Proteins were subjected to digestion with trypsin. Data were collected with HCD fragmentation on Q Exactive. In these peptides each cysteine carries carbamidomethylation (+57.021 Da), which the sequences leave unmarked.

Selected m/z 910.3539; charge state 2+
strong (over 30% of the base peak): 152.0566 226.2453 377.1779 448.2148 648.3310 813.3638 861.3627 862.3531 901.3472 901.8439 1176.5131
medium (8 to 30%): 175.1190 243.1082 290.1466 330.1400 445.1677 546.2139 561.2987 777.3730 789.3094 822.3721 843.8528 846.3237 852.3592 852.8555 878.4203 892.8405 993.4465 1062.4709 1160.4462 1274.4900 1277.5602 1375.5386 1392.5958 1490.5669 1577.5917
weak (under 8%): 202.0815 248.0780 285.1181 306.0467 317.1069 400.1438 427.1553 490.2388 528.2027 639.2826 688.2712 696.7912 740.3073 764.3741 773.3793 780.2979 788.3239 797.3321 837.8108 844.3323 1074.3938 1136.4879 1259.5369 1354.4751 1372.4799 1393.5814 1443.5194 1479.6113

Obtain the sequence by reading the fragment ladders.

The 2+ precursor ion, m/z 910.3539, has neutral mass 1818.693 Da.

Stepping through the y ions from the C-terminus, beginning from water plus a proton (19.018):
y1 175.1190: +156.1012 = R
y2 290.1466: +115.0276 = D
y3 377.1779: +87.0313 = S
y4 448.2148: +71.0369 = A
y5 561.2987: +113.0839 = L/I
y6 648.3310: +87.0323 = S
y7 777.3730: +129.0420 = E
y8 878.4203: +101.0473 = T
y9 993.4465: +115.0262 = D
y10 1160.4462: +166.9997 = S(+79.97)
y11 1274.4900: +114.0438 = N
y12 1375.5386: +101.0486 = T
y13 1490.5669: +115.0283 = D
y14 1577.5917: +87.0248 = S
Mass difference, last y ion to MH+: 242.11 = a mass that would fit E + L/I, or N + Q

From a start of one proton (1.007), the b ions read from the N-terminal end:
b(n) 243.1082: +242.1009 = a mass that would fit N + Q
b(n) 330.1400: +87.0318 = S
b(n) 445.1677: +115.0277 = D
b(n) 546.2139: +101.0462 = T
b(n) 1372.4799: +826.2660 = an unresolved gap
b(n) 1443.5194: +71.0395 = A
Step from the final b ion to the whole peptide (MH+ - H2O): 358.17 = an unresolved gap

Putting the steps together: <gap 242.1009>SDTNS(+79.97)DTESLASDR. This is not a full sequence. L stands for leucine or isoleucine, which have the same mass.

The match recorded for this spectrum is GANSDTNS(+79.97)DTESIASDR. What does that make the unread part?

- GAN: calculated 242.102, observed 242.1009
The whole peptide comes to 1818.691 Da, against 1818.693 measured.

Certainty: 99%
Identified fragments: [(175.1190, "y1"), (202.0815, "int NS"), (243.1082, "b3"), (290.1466, "y2"), (317.1069, "int NSD"), (330.1400, "b4"), (377.1779, "y3"), (427.1553, "b5-H2O"), (445.1677, "b5"), (448.2148, "y4"), (528.2027, "b6-H2O"), (546.2139, "b6"), (561.2987, "y5"), (639.2826, "y12-H3PO4^2+"), (648.3310, "y6"), (688.2712, "y12^2+"), (696.7912, "y13-H3PO4^2+"), (740.3073, "y14-H3PO4^2+"), (777.3730, "y7"), (780.2979, "y14-H2O^2+"), (797.3321, "y15-H3PO4^2+"), (837.8108, "y15-NH3^2+"), (846.3237, "y15^2+"), (861.3627, "precursor-H3PO4^2+"), (878.4203, "y8"), (901.3472, "precursor-H2O^2+"), (901.8439, "precursor-NH3^2+"), (993.4465, "y9"), (1062.4709, "y10-H3PO4"), (1074.3938, "b11-H3PO4"), (1160.4462, "y10"), (1176.5131, "y11-H3PO4"), (1274.4900, "y11"), (1277.5602, "y12-H3PO4"), (1354.4751, "b13-H2O"), (1372.4799, "b13"), (1375.5386, "y12"), (1392.5958, "y13-H3PO4"), (1443.5194, "b14"), (1479.6113, "y14-H3PO4"), (1490.5669, "y13"), (1577.5917, "y14")]